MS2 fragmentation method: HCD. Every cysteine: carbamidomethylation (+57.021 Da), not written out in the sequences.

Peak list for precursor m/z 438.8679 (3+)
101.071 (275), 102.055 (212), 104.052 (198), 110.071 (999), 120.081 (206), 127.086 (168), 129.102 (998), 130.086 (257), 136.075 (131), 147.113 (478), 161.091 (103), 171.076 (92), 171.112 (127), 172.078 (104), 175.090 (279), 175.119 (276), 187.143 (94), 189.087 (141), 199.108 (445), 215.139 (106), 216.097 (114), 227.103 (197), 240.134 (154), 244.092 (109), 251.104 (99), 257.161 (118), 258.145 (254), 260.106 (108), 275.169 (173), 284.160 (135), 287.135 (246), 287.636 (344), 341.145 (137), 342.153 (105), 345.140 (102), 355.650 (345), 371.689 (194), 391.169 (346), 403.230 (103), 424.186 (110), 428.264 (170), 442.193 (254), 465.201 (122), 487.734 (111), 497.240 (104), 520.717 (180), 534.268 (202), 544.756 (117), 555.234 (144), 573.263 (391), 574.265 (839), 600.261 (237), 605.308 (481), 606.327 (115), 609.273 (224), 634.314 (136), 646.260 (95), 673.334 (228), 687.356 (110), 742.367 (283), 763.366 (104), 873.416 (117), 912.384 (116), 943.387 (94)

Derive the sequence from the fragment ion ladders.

Precursor m/z 438.8679, charge 3+, neutral mass 1313.582 Da.

Beginning at water plus a proton (19.018), read the y ions from the C-terminus:
y1 147.113: +128.095 = K
y2 275.169: +128.056 = Q
y3 403.230: +128.061 = Q
y4 534.268: +131.038 = M
y5 605.308: +71.040 = A
y6 742.367: +137.059 = H
Delta mass, final y ion to intact peptide (MH+): 572.22 = unidentified residues

The b series is read from the N-terminus and starts from a proton (1.007):
b2 227.103: +226.096 = a gap consistent with E + P
b3 341.145: +114.042 = N
b4 442.193: +101.048 = T

Between the cleavages of b 442.193 and y 742.367, by the precursor mass: 131.04 = M

What the steps support is <gap 226.096>NTMHAMQQK; they leave the rest open.

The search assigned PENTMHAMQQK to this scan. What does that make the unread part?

PE accounts for the 226.096 gap (calc. 226.095).
Whole peptide: calculated 1313.586 Da, measured 1313.582.

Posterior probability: 0.99
Interpreted peaks:
imm. Q 101.071
imm. E 102.055
imm. M 104.052
imm. H 110.071
y1-H2O 129.102
y1-NH3 130.086
y1 147.113
a2 199.108
NT internal 216.097
b2 227.103
EN internal 244.092
y2-H2O 257.161
y2-NH3 258.145
MQ internal 260.106
y2 275.169
b3 341.145
ENT internal 345.140
b6 2+ 355.650
y6 2+ 371.689
b7 2+ 391.169
y3 403.230
b4-H2O 424.186
b4 442.193
y8 2+ 487.734
b9 2+ 520.717
y4 534.268
y9 2+ 544.756
y5 605.308
y10 2+ 609.273
y6 742.367